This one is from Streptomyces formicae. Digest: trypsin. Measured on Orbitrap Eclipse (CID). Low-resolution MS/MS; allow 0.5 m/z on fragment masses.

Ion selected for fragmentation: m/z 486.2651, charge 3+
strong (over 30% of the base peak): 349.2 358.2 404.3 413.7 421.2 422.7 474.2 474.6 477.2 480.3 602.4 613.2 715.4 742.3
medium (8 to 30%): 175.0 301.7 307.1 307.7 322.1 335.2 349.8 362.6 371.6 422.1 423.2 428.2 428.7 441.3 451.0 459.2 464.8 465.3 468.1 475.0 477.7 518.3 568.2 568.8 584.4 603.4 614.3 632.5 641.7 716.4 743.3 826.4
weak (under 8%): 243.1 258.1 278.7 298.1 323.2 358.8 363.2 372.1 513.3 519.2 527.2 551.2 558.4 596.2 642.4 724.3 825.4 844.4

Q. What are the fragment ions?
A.
y1 +R	175.0
y2 +M(+15.99)	322.1
y3++ +Y	243.1
y4 +Q	613.2
y4++	307.1
y5 +E	742.3
y5++	371.6
y6++ +L	428.7
y8++ +PT	527.2
b1 +(+304.21)-V	404.3
b3 +PT	602.4
b4 +L	715.4
b4++	358.2
b5 +E	844.4
b5++	422.7
b7++ +QY	568.2
y4-NH3	596.2
y5-H2O	724.3
b3-H2O	584.4
b4-H2O++	349.2
b5-H2O++	413.7
b6-H2O++	477.7
precursor-H2O+++	480.3
b3 isotope	603.4
y4 isotope	614.3
b4 isotope	716.4
y5 isotope	743.3

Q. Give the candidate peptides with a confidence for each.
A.
1) (+304.21)-VPTLEQYM(+15.99)R 99%